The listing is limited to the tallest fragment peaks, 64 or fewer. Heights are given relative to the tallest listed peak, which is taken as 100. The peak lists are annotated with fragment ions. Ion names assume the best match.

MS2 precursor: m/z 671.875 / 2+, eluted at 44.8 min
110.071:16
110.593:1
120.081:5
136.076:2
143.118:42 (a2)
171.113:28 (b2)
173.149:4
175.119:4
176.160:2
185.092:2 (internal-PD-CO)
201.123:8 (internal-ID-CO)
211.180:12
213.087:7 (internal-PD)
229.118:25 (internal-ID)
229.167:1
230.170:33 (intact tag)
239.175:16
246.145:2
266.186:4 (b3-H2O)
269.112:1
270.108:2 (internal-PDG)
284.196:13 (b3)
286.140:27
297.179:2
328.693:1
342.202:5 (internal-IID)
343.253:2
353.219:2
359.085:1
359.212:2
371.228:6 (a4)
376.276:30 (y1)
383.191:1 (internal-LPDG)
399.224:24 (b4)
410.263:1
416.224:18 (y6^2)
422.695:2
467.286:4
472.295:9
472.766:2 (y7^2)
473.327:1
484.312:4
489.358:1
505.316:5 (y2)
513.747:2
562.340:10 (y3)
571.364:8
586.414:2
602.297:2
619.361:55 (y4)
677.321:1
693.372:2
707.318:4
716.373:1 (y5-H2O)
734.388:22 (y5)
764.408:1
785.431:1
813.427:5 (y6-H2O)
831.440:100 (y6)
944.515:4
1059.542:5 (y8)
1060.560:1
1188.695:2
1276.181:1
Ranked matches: {"GIIDLPDGGEK(tmt)": 0.99}
Modifications: a TMT 6/10/11-plex tag on K11 | Molecular formula: C56[13C]4H100N13[15N]O20 | Calculated monoisotopic mass: 1341.7343 Da | Matched intensity: 74% | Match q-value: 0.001 | Measured neutral mass: 1341.735 Da

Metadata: Taxon: Rattus norvegicus. Heated tissue or blood lysates processed with modified SP3, trypsin digestion, TMT10 labelling; shotgun LC-MS/MS on Q Exactive and Orbitrap Fusion Lumos. The proteins underwent trypsin digestion. Precursors were fragmented using HCD.